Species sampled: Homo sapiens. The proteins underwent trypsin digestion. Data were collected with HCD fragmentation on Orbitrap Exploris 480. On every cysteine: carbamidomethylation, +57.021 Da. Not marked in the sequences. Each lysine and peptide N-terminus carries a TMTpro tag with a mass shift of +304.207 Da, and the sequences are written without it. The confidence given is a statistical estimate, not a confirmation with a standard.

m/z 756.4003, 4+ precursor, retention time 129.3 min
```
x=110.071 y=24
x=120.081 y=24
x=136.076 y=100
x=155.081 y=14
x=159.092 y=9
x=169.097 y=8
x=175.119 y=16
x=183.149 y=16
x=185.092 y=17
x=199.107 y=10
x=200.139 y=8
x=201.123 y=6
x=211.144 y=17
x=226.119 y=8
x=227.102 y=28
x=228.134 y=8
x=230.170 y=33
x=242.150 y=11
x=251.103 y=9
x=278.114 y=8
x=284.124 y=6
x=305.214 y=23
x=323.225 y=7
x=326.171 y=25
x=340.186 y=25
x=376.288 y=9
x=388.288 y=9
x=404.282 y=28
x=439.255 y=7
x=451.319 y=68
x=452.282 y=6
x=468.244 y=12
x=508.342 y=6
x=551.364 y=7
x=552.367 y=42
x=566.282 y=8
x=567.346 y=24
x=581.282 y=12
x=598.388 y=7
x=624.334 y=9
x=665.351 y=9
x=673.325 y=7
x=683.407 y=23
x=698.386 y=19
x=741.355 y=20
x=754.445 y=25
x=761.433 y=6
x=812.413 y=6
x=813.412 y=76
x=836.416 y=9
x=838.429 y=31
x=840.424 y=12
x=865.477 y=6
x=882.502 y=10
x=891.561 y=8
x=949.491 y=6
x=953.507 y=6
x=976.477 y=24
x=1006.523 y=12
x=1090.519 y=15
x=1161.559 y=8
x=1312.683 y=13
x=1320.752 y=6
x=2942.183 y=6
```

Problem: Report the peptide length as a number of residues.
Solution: 21 amino acid residues.

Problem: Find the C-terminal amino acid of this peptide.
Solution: Lysine, i.e. K.

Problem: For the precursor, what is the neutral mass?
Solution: From (m/z − 1.00728) × 4 we get 3021.572 Da.

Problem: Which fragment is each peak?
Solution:
  451.32 y1
  552.37 y2
  683.41 y3
  754.45 y4
  882.50 y5
  1320.75 y9
  404.28 b1
  567.35 b2
  698.39 b3
  813.41 b4
  976.48 b5
  1090.52 b6
  1161.56 b7
  865.48 y5-NH3
  376.29 a1
  183.15 int(PL-CO)
  199.11 int(TP)
  211.14 int(PL)
  227.10 int(EP)
  242.15 int(IQ)
  278.11 int(YN)
  326.17 int(PEV)
  340.19 int(PLE)
  439.26 int(PEVI)
  566.28 int(PLEPE)
  665.35 int(PLEPEV)
  136.08 Y immonium
  305.21 intact tag

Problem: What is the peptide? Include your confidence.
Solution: VYMDYNATTPLEPEVIQAMTK [0.99]

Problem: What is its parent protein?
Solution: Selenocysteine lyase (SCLY, Q96I15), residues 32 to 52.

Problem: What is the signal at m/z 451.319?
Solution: The annotation at m/z 451.319 is y1, which stands for the last residue (K), charge 1+.

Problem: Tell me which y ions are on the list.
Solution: y1, y2, y3, y4, y5 and y9.

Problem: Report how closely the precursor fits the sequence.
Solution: Expected m/z 756.3995; deviation +1.1 ppm.